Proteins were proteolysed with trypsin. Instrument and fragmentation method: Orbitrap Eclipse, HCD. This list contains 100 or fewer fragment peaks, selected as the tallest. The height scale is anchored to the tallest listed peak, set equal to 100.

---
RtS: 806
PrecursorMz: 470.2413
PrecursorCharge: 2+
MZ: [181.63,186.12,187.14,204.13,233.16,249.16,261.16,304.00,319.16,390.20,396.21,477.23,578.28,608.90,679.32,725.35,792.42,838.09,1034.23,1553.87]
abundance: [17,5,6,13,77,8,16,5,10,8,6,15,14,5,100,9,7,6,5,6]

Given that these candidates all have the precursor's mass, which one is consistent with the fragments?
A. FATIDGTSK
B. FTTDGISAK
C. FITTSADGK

Choose C, FITTSADGK. Matched b and y ion counts: 1 for A, 1 for B and 8 for C.

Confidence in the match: near certain
Fragment assignments: 186.12 y2-18; 204.13 y2; 233.16 a2; 261.16 b2; 319.16 y3; 390.20 y4; 477.23 y5; 578.28 y6; 679.32 y7; 792.42 y8